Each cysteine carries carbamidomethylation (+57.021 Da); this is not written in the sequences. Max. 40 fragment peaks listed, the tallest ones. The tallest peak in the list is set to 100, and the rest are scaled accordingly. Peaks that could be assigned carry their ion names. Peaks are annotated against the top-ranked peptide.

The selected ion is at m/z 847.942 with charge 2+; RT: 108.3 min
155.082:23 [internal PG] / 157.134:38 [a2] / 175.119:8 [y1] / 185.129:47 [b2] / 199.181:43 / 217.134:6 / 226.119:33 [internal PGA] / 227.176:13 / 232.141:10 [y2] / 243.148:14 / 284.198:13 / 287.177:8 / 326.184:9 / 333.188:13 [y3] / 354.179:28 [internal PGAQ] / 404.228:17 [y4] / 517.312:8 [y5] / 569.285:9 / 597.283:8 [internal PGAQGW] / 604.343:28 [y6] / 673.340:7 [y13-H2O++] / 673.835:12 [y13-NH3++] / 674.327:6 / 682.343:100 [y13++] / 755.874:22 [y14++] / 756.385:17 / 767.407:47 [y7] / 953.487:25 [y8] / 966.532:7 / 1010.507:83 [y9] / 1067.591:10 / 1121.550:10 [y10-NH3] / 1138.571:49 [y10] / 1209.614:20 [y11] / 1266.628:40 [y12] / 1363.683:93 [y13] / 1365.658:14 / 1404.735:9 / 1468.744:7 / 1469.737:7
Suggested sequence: ALFPGAQGWYSLATGR (fairly high, 90%)
PTMs: none
Chemical formula: C79H115N21O21
Monoisotopic mass: 1693.8576 Da
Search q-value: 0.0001
Protein match: Uncharacterized protein (A0A8R2C9N6)
Protein positions: 929-944
Organism: Bombyx mori
Observed mass: 1693.869 Da
Residues the ladder does not order: A1-L2

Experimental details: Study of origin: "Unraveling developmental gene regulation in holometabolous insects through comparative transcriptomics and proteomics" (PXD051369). The sample was sourced from Bombyx mori. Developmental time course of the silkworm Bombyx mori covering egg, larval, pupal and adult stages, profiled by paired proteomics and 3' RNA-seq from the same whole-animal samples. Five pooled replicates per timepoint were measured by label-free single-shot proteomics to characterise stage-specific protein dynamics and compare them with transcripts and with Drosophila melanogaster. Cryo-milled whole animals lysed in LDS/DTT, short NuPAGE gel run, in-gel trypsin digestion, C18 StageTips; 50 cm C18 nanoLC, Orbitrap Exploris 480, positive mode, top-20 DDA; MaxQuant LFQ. The sample: material: whole animal; time: pupa, day 3 post-pupation; stage: pupa. enzyme=trypsin. Instrument used: Orbitrap Exploris 480. Fragmentation used: HCD.